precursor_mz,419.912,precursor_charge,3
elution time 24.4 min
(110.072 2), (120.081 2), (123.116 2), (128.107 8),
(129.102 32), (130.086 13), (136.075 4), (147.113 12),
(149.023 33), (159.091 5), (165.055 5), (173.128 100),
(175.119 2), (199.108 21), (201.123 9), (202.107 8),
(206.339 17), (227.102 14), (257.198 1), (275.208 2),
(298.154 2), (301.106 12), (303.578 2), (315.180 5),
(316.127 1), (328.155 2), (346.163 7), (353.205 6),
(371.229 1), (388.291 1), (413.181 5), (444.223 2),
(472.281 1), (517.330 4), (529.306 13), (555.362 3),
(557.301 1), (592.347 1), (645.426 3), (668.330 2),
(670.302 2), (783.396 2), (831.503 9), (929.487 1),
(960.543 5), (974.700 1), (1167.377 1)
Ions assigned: y1 +K 147.113, y2 +K 275.208, y3 +L 388.291, y4 +E 517.330, y5 +K 645.426, y6 +W 831.503, y7 +E 960.543, y8^2 +P 529.306, y8^3 353.205, b2 +SI 201.123, y1-H2O 129.102, y1-NH3 130.086, y2-H2O 257.198, a2 173.128, PE-CO internal 199.108, PE internal 227.102, WK internal 315.180, EW internal 316.127, KEL internal 371.229, PEW internal 413.181, EWK internal 444.223, imm(W) 159.091
Ranking:
* SIPEWKELKK, 99%
Molecular formula: C59H96N14O16
Monoisotopic mass: 1256.7129 Da
Bonds covered: 8 of 9
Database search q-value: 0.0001
From protein: DNA-directed RNA polymerase subunit Rpo3 (rpo3, Q8U0E4)
Location: 166-175
Species: Pyrococcus furiosus

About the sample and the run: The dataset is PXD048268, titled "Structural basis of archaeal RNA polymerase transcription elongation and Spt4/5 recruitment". Sample source (organism): Pyrococcus furiosus. Digestion was done with trypsin. MS/MS acquired on Q Exactive HF.